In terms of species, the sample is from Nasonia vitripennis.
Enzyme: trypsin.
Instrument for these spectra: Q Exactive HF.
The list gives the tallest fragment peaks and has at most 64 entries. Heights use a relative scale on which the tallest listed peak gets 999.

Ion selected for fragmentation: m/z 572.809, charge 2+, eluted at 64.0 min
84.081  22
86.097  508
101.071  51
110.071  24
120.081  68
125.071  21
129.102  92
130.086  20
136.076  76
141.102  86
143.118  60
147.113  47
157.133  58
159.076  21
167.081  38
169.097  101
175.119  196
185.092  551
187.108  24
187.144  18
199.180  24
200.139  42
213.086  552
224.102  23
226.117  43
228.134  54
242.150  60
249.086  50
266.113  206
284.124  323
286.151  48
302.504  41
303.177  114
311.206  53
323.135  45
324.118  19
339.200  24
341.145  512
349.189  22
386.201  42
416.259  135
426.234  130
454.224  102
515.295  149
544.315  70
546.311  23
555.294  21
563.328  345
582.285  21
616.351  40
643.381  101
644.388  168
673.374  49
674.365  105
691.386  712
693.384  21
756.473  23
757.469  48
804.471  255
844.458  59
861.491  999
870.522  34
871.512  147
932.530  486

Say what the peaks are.
86.097 (imm(L/I)) | 101.071 (imm(Q)) | 120.081 (imm(F)) | 141.102 (int(PA-CO)) | 169.097 (int(PA)) | 175.119 (y_1) | 185.092 (a_2) | 213.086 (b_2) | 226.117 (int(PAG)) | 242.150 (int(IQ)) | 266.113 (b_3-H2O) | 284.124 (b_3) | 286.151 (y_2-NH3) | 303.177 (y_2) | 323.135 (b_4-H2O) | 339.200 (int(PAGI)) | 341.145 (b_4) | 416.259 (y_3) | 426.234 (a_5) | 454.224 (b_5) | 515.295 (y_9++) | 563.328 (y_4) | 582.285 (b_6) | 674.365 (y_5-NH3) | 691.386 (y_5) | 804.471 (y_6) | 844.458 (y_7-NH3) | 861.491 (y_7) | 932.530 (y_8)

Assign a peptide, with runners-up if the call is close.
DPAGIQFLQR (firm, 99%)

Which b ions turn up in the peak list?
b2, b3, b4, b5 and b6.

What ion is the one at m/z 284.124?
Ion b_3 is the peak at m/z 284.124: the first 3 residues (DPA), charge 1+.